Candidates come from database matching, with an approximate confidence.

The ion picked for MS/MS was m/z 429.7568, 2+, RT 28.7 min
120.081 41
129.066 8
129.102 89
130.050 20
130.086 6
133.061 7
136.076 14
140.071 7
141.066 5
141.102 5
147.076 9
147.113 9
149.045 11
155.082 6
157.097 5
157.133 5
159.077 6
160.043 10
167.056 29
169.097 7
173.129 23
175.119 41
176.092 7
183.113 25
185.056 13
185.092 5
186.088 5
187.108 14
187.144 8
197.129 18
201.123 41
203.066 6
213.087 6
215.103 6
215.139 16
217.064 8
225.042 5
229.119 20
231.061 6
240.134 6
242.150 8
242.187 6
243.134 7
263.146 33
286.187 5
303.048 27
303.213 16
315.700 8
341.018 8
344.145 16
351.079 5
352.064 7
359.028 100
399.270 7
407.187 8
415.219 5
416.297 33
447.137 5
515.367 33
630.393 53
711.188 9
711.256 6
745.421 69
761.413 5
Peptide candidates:
  LDDVIKR - 99%
Calculated monoisotopic mass: 857.4971 Da; Bonds covered: 6 of 6; Order taken from the database: none
Peak annotations:
y1 175.119
a2 201.123
b2 229.119
y2-NH3 286.187
y2 303.213
y5++ 315.700
b3 344.145
y3-NH3 399.270
y3 416.297
y4 515.367
y5 630.393
y6 745.421

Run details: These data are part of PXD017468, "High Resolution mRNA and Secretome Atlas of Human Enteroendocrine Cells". Material from Homo sapiens was analysed. Experimental condition: material: organoid conditioned medium; treatment: forskolin; dose: 10 µM; time: 24 h secretion after 5 days differentiation; extract: 10 kDa filtrate, endogenous peptides. Peptides were produced with trypsin as the protease. Tandem mass spectra were obtained on Q Exactive HF by means of HCD fragmentation.